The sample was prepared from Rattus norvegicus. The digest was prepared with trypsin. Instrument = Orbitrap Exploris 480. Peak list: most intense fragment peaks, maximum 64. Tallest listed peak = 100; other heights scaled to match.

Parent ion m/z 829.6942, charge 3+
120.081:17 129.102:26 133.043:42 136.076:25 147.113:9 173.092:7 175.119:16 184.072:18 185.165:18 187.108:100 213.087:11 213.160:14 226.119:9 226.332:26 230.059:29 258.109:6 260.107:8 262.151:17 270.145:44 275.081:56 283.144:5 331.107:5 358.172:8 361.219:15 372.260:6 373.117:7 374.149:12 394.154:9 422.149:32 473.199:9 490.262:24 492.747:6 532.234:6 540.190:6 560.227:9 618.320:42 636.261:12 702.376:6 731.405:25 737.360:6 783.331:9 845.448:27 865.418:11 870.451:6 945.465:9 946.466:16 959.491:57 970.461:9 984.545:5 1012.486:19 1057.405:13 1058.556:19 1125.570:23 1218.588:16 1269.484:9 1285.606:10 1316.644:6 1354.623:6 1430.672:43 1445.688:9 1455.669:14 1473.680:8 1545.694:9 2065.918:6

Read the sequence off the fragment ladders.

The precursor ion at m/z 829.6942 carries charge 3+, so its neutral mass is 2486.061 Da.

y series from the C-terminal end, starting value H2O + H+ (19.018):
y1 175.119: +156.101 = R
y2 262.151: +87.032 = S
y3 361.219: +99.068 = V
y4 490.262: +129.043 = E
y5 618.320: +128.058 = Q
y6 731.405: +113.085 = L/I
y7 845.448: +114.043 = N
y8 959.491: +114.043 = N
y9 1058.556: +99.065 = V
y10 1218.588: +160.032 = C(+57.02)
y12 1430.672: +212.084 = perhaps D + P (order unknown)
y13 1545.694: +115.022 = D
y 2065.918: +520.224 = an unassigned stretch
Last y ion to MH+: 421.15 = an unassigned stretch

b series from the N-terminal end, starting value H+ (1.007):
b2 275.081: +274.074 = perhaps C(+57.02) + N (order unknown)
b3 422.149: +147.068 = F
b 1057.405: +635.256 = an unassigned stretch
b 1269.484: +212.079 = perhaps D + P (order unknown)

Combined: [274.074 Da]F[520.224 Da]D[212.079 Da]C[Carbamidomethyl]VNNLQEVSR. These steps give only the mass of each gap. L stands for leucine or isoleucine, which have the same mass.

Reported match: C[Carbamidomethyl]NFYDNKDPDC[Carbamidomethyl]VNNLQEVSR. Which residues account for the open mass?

- C[Carbamidomethyl]N: calculated 274.074, observed 274.074
- YDNK: calculated 520.228, observed 520.224
- PD: calculated 212.080, observed 212.079
The whole peptide comes to 2486.059 Da, against 2486.061 measured.

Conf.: very high, 99%
Identified fragments:
- 175.119: y1
- 262.151: y2
- 361.219: y3
- 490.262: y4
- 618.320: y5
- 731.405: y6
- 845.448: y7
- 959.491: y8
- 1058.556: y9
- 1218.588: y10
- 1430.672: y12
- 1545.694: y13
- 2065.918: y17
- 275.081: b2
- 422.149: b3
- 1057.405: b8
- 1269.484: b10
- 133.043: a1
- 394.154: a3
- 213.087: int. DP
- 258.109: int. QE
- 260.107: int. C[Carbamidomethyl]V
- 358.172: int. DNK
- 373.117: int. PDC[Carbamidomethyl]
- 374.149: int. C[Carbamidomethyl]VN
- 473.199: int. DNKD
- 120.081: F immonium
- 136.076: Y immonium
Probably co-isolated: ATLQEGHQFLC[Carbamidomethyl]STPA, 2+, precursor 830.39. Ions: b2 173.092, y2 187.108, b7 737.360, b8 865.418, b9 1012.486, b10 1125.570, b11 1285.606, b13 1473.680